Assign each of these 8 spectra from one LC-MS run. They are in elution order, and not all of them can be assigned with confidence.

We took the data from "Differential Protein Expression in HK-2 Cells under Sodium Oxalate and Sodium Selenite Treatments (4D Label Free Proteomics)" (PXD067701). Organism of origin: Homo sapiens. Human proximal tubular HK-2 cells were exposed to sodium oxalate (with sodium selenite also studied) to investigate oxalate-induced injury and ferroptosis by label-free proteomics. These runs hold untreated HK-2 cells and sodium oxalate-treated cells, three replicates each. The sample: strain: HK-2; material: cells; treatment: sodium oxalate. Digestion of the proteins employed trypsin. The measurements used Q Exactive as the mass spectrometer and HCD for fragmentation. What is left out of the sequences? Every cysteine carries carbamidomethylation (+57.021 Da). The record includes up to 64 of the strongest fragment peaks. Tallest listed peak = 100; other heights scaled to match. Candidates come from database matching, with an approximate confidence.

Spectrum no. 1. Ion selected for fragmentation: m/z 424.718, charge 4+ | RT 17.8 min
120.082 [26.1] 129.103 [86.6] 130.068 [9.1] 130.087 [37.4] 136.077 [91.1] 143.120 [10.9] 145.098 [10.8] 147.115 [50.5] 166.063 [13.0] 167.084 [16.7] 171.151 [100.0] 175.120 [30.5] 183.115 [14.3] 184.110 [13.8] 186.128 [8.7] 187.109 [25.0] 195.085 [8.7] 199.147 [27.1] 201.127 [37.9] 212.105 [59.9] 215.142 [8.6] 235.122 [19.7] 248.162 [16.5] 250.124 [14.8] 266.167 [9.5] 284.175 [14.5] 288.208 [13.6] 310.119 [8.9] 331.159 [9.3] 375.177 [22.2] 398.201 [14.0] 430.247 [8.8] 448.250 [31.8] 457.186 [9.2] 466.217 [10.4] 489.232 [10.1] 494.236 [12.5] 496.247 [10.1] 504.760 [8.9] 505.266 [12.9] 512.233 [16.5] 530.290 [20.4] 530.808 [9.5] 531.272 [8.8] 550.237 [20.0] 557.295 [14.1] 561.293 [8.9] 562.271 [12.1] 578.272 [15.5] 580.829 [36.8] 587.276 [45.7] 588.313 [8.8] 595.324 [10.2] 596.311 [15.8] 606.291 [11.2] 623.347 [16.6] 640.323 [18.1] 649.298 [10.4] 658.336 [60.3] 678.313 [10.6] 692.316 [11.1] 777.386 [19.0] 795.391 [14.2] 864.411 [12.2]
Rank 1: VVPNYDNVHPNYHK
Confidence: almost certain
Other contenders: nothing close
Molecular formula: C77H110N22O22 | Protein match: Eukaryotic translation initiation factor 3 subunit L (EIF3L, Q9Y262) | Measured neutral mass: 1694.843 Da | Order taken from the database: P3-Y5, N7-V8, N11-Y12
Fragment annotation:
120.082 [26.1](?) 129.103 [86.6](y1-H2O) 130.068 [9.1](?) 130.087 [37.4](y1-NH3) 136.077 [91.1](immonium Y) 143.120 [10.9](?) 145.098 [10.8](?) 147.115 [50.5](y1) 166.063 [13.0](?) 167.084 [16.7](?) 171.151 [100.0](a2) 175.120 [30.5](?) 183.115 [14.3](?) 184.110 [13.8](?) 186.128 [8.7](?) 187.109 [25.0](?) 195.085 [8.7](?) 199.147 [27.1](b2) 201.127 [37.9](?) 212.105 [59.9](?) 215.142 [8.6](?) 235.122 [19.7](?) 248.162 [16.5](?) 250.124 [14.8](?) 266.167 [9.5](?) 284.175 [14.5](y2) 288.208 [13.6](?) 310.119 [8.9](?) 331.159 [9.3](?) 375.177 [22.2](y9+++) 398.201 [14.0](y6++) 430.247 [8.8](?) 448.250 [31.8](?) 457.186 [9.2](?) 466.217 [10.4](?) 489.232 [10.1](?) 494.236 [12.5](?) 496.247 [10.1](y8-NH3++) 504.760 [8.9](y8++) 505.266 [12.9](?) 512.233 [16.5](?) 530.290 [20.4](?) 530.808 [9.5](?) 531.272 [8.8](?) 550.237 [20.0](?) 557.295 [14.1](?) 561.293 [8.9](y4) 562.271 [12.1](y9++) 578.272 [15.5](?) 580.829 [36.8](?) 587.276 [45.7](?) 588.313 [8.8](?) 595.324 [10.2](?) 596.311 [15.8](?) 606.291 [11.2](?) 623.347 [16.6](?) 640.323 [18.1](?) 649.298 [10.4](?) 658.336 [60.3](y5) 678.313 [10.6](?) 692.316 [11.1](y11-NH3++) 777.386 [19.0](?) 795.391 [14.2](y6) 864.411 [12.2](?)

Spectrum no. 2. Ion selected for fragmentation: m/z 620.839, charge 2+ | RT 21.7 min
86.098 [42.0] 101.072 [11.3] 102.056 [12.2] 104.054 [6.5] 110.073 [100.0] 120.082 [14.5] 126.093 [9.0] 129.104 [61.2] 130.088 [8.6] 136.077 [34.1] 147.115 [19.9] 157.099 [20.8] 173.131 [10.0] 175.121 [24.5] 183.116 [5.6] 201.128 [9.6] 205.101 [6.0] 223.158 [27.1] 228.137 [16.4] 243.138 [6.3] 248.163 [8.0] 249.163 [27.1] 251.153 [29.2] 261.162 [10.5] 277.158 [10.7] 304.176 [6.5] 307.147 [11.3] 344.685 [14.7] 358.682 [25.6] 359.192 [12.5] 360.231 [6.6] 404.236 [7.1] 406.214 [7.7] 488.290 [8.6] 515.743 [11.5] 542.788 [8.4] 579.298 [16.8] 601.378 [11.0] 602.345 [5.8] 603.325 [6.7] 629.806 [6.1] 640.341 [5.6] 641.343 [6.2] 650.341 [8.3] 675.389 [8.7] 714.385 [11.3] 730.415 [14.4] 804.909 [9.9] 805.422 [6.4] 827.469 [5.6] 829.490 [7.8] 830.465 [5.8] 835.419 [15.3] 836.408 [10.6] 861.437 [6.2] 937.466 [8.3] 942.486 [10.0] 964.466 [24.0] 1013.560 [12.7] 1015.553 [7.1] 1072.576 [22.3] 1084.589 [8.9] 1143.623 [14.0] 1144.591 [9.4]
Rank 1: GVAADLSHIETK
Confidence: almost certain
Other contenders: nothing close
Molecular formula: C53H89N15O19 | Protein match: Malate dehydrogenase, mitochondrial (MDH2, P40926) | Measured neutral mass: 1239.663 Da | Order taken from the database: G1-V2, S7-E10
Fragment annotation:
86.098 [42.0](immonium L/I) 101.072 [11.3](?) 102.056 [12.2](immonium E) 104.054 [6.5](?) 110.073 [100.0](immonium H) 120.082 [14.5](?) 126.093 [9.0](?) 129.104 [61.2](a2) 130.088 [8.6](y1-NH3) 136.077 [34.1](?) 147.115 [19.9](y1) 157.099 [20.8](b2) 173.131 [10.0](?) 175.121 [24.5](?) 183.116 [5.6](?) 201.128 [9.6](?) 205.101 [6.0](?) 223.158 [27.1](?) 228.137 [16.4](b3) 243.138 [6.3](?) 248.163 [8.0](y2) 249.163 [27.1](?) 251.153 [29.2](?) 261.162 [10.5](?) 277.158 [10.7](?) 304.176 [6.5](?) 307.147 [11.3](?) 344.685 [14.7](?) 358.682 [25.6](?) 359.192 [12.5](y3-H2O) 360.231 [6.6](?) 404.236 [7.1](?) 406.214 [7.7](?) 488.290 [8.6](?) 515.743 [11.5](?) 542.788 [8.4](y10++) 579.298 [16.8](?) 601.378 [11.0](?) 602.345 [5.8](?) 603.325 [6.7](?) 629.806 [6.1](?) 640.341 [5.6](?) 641.343 [6.2](?) 650.341 [8.3](?) 675.389 [8.7](?) 714.385 [11.3](y6) 730.415 [14.4](?) 804.909 [9.9](?) 805.422 [6.4](?) 827.469 [5.6](y7) 829.490 [7.8](?) 830.465 [5.8](?) 835.419 [15.3](?) 836.408 [10.6](?) 861.437 [6.2](?) 937.466 [8.3](?) 942.486 [10.0](y8) 964.466 [24.0](?) 1013.560 [12.7](?) 1015.553 [7.1](?) 1072.576 [22.3](?) 1084.589 [8.9](y10) 1143.623 [14.0](?) 1144.591 [9.4](?)

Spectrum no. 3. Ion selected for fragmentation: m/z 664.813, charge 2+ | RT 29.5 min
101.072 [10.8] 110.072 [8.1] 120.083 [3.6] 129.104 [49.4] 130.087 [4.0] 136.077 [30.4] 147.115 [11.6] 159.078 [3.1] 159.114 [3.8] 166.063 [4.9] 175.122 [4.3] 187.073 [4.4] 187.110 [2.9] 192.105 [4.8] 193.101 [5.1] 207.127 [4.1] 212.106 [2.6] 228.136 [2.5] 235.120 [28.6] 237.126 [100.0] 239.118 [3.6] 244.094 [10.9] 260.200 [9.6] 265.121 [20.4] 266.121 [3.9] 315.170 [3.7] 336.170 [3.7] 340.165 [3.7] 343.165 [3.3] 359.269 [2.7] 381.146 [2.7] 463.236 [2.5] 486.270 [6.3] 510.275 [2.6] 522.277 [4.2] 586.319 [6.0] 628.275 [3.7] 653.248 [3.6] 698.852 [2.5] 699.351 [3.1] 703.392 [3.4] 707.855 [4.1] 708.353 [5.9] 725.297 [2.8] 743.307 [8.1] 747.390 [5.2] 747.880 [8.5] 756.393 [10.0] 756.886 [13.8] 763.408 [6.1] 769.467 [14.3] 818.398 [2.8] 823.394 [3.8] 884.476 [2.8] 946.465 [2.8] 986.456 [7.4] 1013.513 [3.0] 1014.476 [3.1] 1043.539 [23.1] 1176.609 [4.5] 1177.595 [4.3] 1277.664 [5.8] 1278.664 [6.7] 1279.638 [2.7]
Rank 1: DAGVYSCIAMNK
Confidence: more likely than not
Other contenders: nothing close
Measured neutral mass: 1327.611 Da
Fragment annotation:
101.072 [10.8](?) 110.072 [8.1](?) 120.083 [3.6](?) 129.104 [49.4](y1-H2O) 130.087 [4.0](y1-NH3) 136.077 [30.4](immonium Y) 147.115 [11.6](y1) 159.078 [3.1](a2) 159.114 [3.8](?) 166.063 [4.9](?) 175.122 [4.3](?) 187.073 [4.4](b2) 187.110 [2.9](?) 192.105 [4.8](?) 193.101 [5.1](?) 207.127 [4.1](?) 212.106 [2.6](?) 228.136 [2.5](?) 235.120 [28.6](?) 237.126 [100.0](?) 239.118 [3.6](?) 244.094 [10.9](b3) 260.200 [9.6](?) 265.121 [20.4](?) 266.121 [3.9](?) 315.170 [3.7](a4) 336.170 [3.7](?) 340.165 [3.7](?) 343.165 [3.3](b4) 359.269 [2.7](?) 381.146 [2.7](?) 463.236 [2.5](y4) 486.270 [6.3](?) 510.275 [2.6](?) 522.277 [4.2](?) 586.319 [6.0](?) 628.275 [3.7](?) 653.248 [3.6](?) 698.852 [2.5](?) 699.351 [3.1](?) 703.392 [3.4](?) 707.855 [4.1](?) 708.353 [5.9](?) 725.297 [2.8](?) 743.307 [8.1](?) 747.390 [5.2](?) 747.880 [8.5](?) 756.393 [10.0](?) 756.886 [13.8](?) 763.408 [6.1](?) 769.467 [14.3](?) 818.398 [2.8](?) 823.394 [3.8](y7) 884.476 [2.8](?) 946.465 [2.8](?) 986.456 [7.4](y8) 1013.513 [3.0](?) 1014.476 [3.1](?) 1043.539 [23.1](?) 1176.609 [4.5](?) 1177.595 [4.3](?) 1277.664 [5.8](?) 1278.664 [6.7](?) 1279.638 [2.7](?)

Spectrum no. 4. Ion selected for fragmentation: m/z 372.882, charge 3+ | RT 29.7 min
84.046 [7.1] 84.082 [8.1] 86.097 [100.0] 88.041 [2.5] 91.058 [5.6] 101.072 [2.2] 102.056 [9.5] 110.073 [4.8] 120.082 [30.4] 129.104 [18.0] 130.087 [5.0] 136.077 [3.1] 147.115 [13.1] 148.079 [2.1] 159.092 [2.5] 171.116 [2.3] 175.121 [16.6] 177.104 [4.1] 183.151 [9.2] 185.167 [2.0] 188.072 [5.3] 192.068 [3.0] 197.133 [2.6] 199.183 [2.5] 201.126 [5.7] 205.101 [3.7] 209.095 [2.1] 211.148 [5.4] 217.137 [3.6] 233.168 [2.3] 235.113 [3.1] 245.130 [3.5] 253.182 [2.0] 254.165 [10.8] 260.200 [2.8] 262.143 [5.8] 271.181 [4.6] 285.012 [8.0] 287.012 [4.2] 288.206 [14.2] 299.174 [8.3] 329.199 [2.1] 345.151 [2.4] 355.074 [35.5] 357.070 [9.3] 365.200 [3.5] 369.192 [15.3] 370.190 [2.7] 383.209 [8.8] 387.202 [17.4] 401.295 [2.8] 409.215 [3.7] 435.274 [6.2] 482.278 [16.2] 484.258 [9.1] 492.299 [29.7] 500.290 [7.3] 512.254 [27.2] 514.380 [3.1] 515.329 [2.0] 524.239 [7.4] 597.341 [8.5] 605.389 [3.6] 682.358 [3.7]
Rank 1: RPEELGFLR
Confidence: almost certain
Other contenders: nothing close
Molecular formula: C50H81N15O14 | Protein match: ATP-dependent RNA helicase DDX18 (DDX18, Q9NVP1) | Measured neutral mass: 1115.624 Da | Order taken from the database: R1-P2
Fragment annotation:
84.046 [7.1](immonium E-H2O) 84.082 [8.1](?) 86.097 [100.0](immonium L/I) 88.041 [2.5](?) 91.058 [5.6](?) 101.072 [2.2](?) 102.056 [9.5](immonium E) 110.073 [4.8](?) 120.082 [30.4](immonium F) 129.104 [18.0](?) 130.087 [5.0](?) 136.077 [3.1](?) 147.115 [13.1](?) 148.079 [2.1](?) 159.092 [2.5](?) 171.116 [2.3](internal-LG) 175.121 [16.6](y1) 177.104 [4.1](internal-GF-CO) 183.151 [9.2](?) 185.167 [2.0](?) 188.072 [5.3](?) 192.068 [3.0](?) 197.133 [2.6](?) 199.183 [2.5](?) 201.126 [5.7](?) 205.101 [3.7](internal-GF) 209.095 [2.1](?) 211.148 [5.4](?) 217.137 [3.6](?) 233.168 [2.3](?) 235.113 [3.1](?) 245.130 [3.5](?) 253.182 [2.0](?) 254.165 [10.8](b2) 260.200 [2.8](?) 262.143 [5.8](?) 271.181 [4.6](y2-NH3) 285.012 [8.0](?) 287.012 [4.2](?) 288.206 [14.2](y2) 299.174 [8.3](?) 329.199 [2.1](?) 345.151 [2.4](?) 355.074 [35.5](?) 357.070 [9.3](?) 365.200 [3.5](b3-H2O) 369.192 [15.3](?) 370.190 [2.7](?) 383.209 [8.8](b3) 387.202 [17.4](?) 401.295 [2.8](?) 409.215 [3.7](?) 435.274 [6.2](y3) 482.278 [16.2](?) 484.258 [9.1](a4) 492.299 [29.7](y4) 500.290 [7.3](?) 512.254 [27.2](b4) 514.380 [3.1](?) 515.329 [2.0](?) 524.239 [7.4](?) 597.341 [8.5](?) 605.389 [3.6](y5) 682.358 [3.7](b6)

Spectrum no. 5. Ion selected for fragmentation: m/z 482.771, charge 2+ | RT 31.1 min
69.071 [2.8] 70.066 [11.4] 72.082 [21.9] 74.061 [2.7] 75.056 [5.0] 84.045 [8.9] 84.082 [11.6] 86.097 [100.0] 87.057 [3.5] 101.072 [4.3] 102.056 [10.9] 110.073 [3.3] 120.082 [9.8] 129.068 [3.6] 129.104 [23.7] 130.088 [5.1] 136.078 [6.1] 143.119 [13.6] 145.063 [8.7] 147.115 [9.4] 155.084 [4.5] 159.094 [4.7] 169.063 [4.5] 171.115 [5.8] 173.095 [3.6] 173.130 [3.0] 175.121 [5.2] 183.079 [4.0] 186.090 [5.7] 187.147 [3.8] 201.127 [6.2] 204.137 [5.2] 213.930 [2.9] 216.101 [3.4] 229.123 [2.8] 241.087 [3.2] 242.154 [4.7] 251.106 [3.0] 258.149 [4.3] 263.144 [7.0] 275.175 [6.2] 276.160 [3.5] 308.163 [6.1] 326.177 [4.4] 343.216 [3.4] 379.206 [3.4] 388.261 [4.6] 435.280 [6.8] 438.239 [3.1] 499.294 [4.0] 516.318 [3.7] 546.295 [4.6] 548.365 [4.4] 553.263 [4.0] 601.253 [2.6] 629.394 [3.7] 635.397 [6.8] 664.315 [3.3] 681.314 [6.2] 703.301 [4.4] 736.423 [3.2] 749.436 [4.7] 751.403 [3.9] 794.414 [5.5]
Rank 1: SGANSIFLR
Confidence: more likely than not
Other contenders: nothing close
Measured neutral mass: 963.527 Da
Fragment annotation:
69.071 [2.8](?) 70.066 [11.4](?) 72.082 [21.9](?) 74.061 [2.7](?) 75.056 [5.0](?) 84.045 [8.9](?) 84.082 [11.6](?) 86.097 [100.0](immonium L/I) 87.057 [3.5](immonium N) 101.072 [4.3](?) 102.056 [10.9](?) 110.073 [3.3](?) 120.082 [9.8](immonium F) 129.068 [3.6](?) 129.104 [23.7](?) 130.088 [5.1](?) 136.078 [6.1](?) 143.119 [13.6](?) 145.063 [8.7](b2) 147.115 [9.4](?) 155.084 [4.5](?) 159.094 [4.7](?) 169.063 [4.5](?) 171.115 [5.8](?) 173.095 [3.6](?) 173.130 [3.0](?) 175.121 [5.2](y1) 183.079 [4.0](?) 186.090 [5.7](?) 187.147 [3.8](?) 201.127 [6.2](?) 204.137 [5.2](?) 213.930 [2.9](?) 216.101 [3.4](b3) 229.123 [2.8](?) 241.087 [3.2](?) 242.154 [4.7](?) 251.106 [3.0](?) 258.149 [4.3](?) 263.144 [7.0](?) 275.175 [6.2](?) 276.160 [3.5](?) 308.163 [6.1](?) 326.177 [4.4](?) 343.216 [3.4](?) 379.206 [3.4](?) 388.261 [4.6](?) 435.280 [6.8](y3) 438.239 [3.1](?) 499.294 [4.0](?) 516.318 [3.7](?) 546.295 [4.6](?) 548.365 [4.4](y4) 553.263 [4.0](?) 601.253 [2.6](?) 629.394 [3.7](?) 635.397 [6.8](y5) 664.315 [3.3](?) 681.314 [6.2](?) 703.301 [4.4](?) 736.423 [3.2](?) 749.436 [4.7](y6) 751.403 [3.9](?) 794.414 [5.5](?)

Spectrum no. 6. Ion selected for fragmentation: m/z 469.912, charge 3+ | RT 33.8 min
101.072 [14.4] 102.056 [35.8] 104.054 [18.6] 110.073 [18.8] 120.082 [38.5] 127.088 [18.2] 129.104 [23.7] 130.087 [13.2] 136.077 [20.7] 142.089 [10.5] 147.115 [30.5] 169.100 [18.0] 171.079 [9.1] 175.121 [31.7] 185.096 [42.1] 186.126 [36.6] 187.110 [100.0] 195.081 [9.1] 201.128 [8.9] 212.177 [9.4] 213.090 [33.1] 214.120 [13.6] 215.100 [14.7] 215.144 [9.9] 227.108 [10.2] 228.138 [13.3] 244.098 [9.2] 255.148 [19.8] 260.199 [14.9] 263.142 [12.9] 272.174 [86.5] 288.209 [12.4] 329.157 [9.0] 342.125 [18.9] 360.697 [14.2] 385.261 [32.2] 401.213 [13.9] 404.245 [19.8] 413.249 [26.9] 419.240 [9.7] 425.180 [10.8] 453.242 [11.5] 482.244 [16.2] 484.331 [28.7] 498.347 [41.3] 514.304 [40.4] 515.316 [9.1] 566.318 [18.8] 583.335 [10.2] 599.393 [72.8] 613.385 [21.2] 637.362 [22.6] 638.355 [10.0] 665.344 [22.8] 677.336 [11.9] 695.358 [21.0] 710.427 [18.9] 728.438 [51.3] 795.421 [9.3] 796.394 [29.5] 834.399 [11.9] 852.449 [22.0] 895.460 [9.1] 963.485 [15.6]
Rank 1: DVNVQGPDWHLK
Confidence: highly likely
Other contenders: nothing close
Molecular formula: C63H94N18O19 | Protein match: Neuroblast differentiation-associated protein AHNAK (AHNAK, Q09666) | Measured neutral mass: 1406.714 Da | Order taken from the database: D1-V2, N3-Q5, P7-D8, W9-H10
Fragment annotation:
101.072 [14.4](immonium Q) 102.056 [35.8](?) 104.054 [18.6](?) 110.073 [18.8](immonium H) 120.082 [38.5](?) 127.088 [18.2](?) 129.104 [23.7](y1-H2O) 130.087 [13.2](y1-NH3) 136.077 [20.7](?) 142.089 [10.5](?) 147.115 [30.5](y1) 169.100 [18.0](?) 171.079 [9.1](?) 175.121 [31.7](?) 185.096 [42.1](?) 186.126 [36.6](?) 187.110 [100.0](a2) 195.081 [9.1](?) 201.128 [8.9](?) 212.177 [9.4](?) 213.090 [33.1](?) 214.120 [13.6](?) 215.100 [14.7](b2) 215.144 [9.9](?) 227.108 [10.2](?) 228.138 [13.3](?) 244.098 [9.2](?) 255.148 [19.8](?) 260.199 [14.9](y2) 263.142 [12.9](?) 272.174 [86.5](?) 288.209 [12.4](?) 329.157 [9.0](?) 342.125 [18.9](?) 360.697 [14.2](?) 385.261 [32.2](?) 401.213 [13.9](?) 404.245 [19.8](?) 413.249 [26.9](?) 419.240 [9.7](?) 425.180 [10.8](?) 453.242 [11.5](?) 482.244 [16.2](y8-NH3++) 484.331 [28.7](?) 498.347 [41.3](?) 514.304 [40.4](?) 515.316 [9.1](?) 566.318 [18.8](y4-NH3) 583.335 [10.2](y4) 599.393 [72.8](?) 613.385 [21.2](?) 637.362 [22.6](?) 638.355 [10.0](?) 665.344 [22.8](?) 677.336 [11.9](?) 695.358 [21.0](?) 710.427 [18.9](?) 728.438 [51.3](?) 795.421 [9.3](y6) 796.394 [29.5](?) 834.399 [11.9](?) 852.449 [22.0](y7) 895.460 [9.1](?) 963.485 [15.6](y8-NH3)

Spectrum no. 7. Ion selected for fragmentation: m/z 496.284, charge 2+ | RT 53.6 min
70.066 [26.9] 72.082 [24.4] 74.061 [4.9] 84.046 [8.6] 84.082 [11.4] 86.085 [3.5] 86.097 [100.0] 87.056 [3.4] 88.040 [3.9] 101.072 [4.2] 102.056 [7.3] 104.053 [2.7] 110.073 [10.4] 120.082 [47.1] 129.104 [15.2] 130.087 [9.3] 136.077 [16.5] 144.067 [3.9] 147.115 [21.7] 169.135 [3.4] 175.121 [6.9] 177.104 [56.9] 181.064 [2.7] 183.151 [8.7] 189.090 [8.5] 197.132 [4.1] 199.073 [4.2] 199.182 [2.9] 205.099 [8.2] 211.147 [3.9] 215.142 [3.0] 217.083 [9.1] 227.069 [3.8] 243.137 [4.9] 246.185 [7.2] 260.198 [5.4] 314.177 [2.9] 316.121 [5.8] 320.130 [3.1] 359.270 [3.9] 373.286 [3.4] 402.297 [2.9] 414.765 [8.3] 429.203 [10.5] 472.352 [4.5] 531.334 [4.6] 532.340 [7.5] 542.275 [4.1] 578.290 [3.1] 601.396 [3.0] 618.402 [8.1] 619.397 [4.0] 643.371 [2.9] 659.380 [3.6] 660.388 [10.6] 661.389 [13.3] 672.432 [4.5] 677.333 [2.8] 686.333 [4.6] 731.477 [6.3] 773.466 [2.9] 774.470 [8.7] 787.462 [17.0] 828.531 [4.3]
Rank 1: GFDAELIVK
Confidence: almost certain
Other contenders: nothing close
Molecular formula: C46H74N10O14 | Measured neutral mass: 990.553 Da | Order taken from the database: G1-F2
Fragment annotation:
70.066 [26.9](?) 72.082 [24.4](immonium V) 74.061 [4.9](?) 84.046 [8.6](immonium E-H2O) 84.082 [11.4](immonium K-NH3) 86.085 [3.5](?) 86.097 [100.0](immonium L/I) 87.056 [3.4](?) 88.040 [3.9](immonium D) 101.072 [4.2](?) 102.056 [7.3](immonium E) 104.053 [2.7](?) 110.073 [10.4](?) 120.082 [47.1](immonium F) 129.104 [15.2](y1-H2O) 130.087 [9.3](y1-NH3) 136.077 [16.5](?) 144.067 [3.9](?) 147.115 [21.7](y1) 169.135 [3.4](?) 175.121 [6.9](?) 177.104 [56.9](a2) 181.064 [2.7](?) 183.151 [8.7](?) 189.090 [8.5](?) 197.132 [4.1](?) 199.073 [4.2](?) 199.182 [2.9](?) 205.099 [8.2](b2) 211.147 [3.9](?) 215.142 [3.0](internal-EL-CO) 217.083 [9.1](?) 227.069 [3.8](?) 243.137 [4.9](internal-EL) 246.185 [7.2](y2) 260.198 [5.4](?) 314.177 [2.9](internal-AEL) 316.121 [5.8](?) 320.130 [3.1](b3) 359.270 [3.9](y3) 373.286 [3.4](?) 402.297 [2.9](?) 414.765 [8.3](?) 429.203 [10.5](internal-DAEL) 472.352 [4.5](y4) 531.334 [4.6](?) 532.340 [7.5](?) 542.275 [4.1](?) 578.290 [3.1](?) 601.396 [3.0](y5) 618.402 [8.1](?) 619.397 [4.0](?) 643.371 [2.9](?) 659.380 [3.6](?) 660.388 [10.6](?) 661.389 [13.3](?) 672.432 [4.5](y6) 677.333 [2.8](?) 686.333 [4.6](?) 731.477 [6.3](?) 773.466 [2.9](?) 774.470 [8.7](?) 787.462 [17.0](y7) 828.531 [4.3](?)

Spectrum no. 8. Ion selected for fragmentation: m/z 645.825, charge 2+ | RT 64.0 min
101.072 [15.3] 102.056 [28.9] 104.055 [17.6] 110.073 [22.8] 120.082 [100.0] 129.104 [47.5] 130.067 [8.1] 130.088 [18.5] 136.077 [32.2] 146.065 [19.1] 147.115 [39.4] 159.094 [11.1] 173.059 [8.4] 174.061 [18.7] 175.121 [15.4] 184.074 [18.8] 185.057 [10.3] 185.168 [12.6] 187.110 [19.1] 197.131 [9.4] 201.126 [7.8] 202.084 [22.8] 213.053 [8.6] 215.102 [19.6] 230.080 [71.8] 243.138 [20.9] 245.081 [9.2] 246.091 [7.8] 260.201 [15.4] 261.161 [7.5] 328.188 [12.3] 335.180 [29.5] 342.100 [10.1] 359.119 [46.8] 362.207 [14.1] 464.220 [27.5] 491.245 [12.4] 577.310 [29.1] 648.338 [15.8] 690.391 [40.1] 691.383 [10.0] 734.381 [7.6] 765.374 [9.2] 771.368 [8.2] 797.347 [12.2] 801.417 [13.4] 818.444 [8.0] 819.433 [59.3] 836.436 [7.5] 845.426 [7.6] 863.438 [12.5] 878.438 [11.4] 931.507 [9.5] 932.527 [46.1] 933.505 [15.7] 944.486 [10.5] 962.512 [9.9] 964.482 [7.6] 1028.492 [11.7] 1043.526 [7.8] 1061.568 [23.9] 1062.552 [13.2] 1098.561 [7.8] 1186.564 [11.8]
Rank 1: NDELEIIEGMK
Confidence: almost certain
Other contenders: nothing close
Molecular formula: C54H91N13O21S | Protein match: 60 kDa heat shock protein, mitochondrial (HSPD1, P10809) | Measured neutral mass: 1289.635 Da | Order taken from the database: N1-D2, G9-M10
Fragment annotation:
101.072 [15.3](?) 102.056 [28.9](immonium E) 104.055 [17.6](immonium M) 110.073 [22.8](?) 120.082 [100.0](?) 129.104 [47.5](y1-H2O) 130.067 [8.1](?) 130.088 [18.5](y1-NH3) 136.077 [32.2](?) 146.065 [19.1](?) 147.115 [39.4](y1) 159.094 [11.1](?) 173.059 [8.4](?) 174.061 [18.7](?) 175.121 [15.4](?) 184.074 [18.8](?) 185.057 [10.3](?) 185.168 [12.6](?) 187.110 [19.1](?) 197.131 [9.4](?) 201.126 [7.8](?) 202.084 [22.8](a2) 213.053 [8.6](b2-NH3) 215.102 [19.6](?) 230.080 [71.8](b2) 243.138 [20.9](internal-EL) 245.081 [9.2](internal-DE) 246.091 [7.8](?) 260.201 [15.4](?) 261.161 [7.5](?) 328.188 [12.3](?) 335.180 [29.5](y3) 342.100 [10.1](b3-NH3) 359.119 [46.8](b3) 362.207 [14.1](?) 464.220 [27.5](y4) 491.245 [12.4](?) 577.310 [29.1](y5) 648.338 [15.8](?) 690.391 [40.1](y6) 691.383 [10.0](?) 734.381 [7.6](?) 765.374 [9.2](?) 771.368 [8.2](?) 797.347 [12.2](?) 801.417 [13.4](y7-H2O) 818.444 [8.0](?) 819.433 [59.3](y7) 836.436 [7.5](?) 845.426 [7.6](?) 863.438 [12.5](?) 878.438 [11.4](?) 931.507 [9.5](?) 932.527 [46.1](y8) 933.505 [15.7](?) 944.486 [10.5](?) 962.512 [9.9](?) 964.482 [7.6](?) 1028.492 [11.7](?) 1043.526 [7.8](?) 1061.568 [23.9](y9) 1062.552 [13.2](?) 1098.561 [7.8](?) 1186.564 [11.8](?)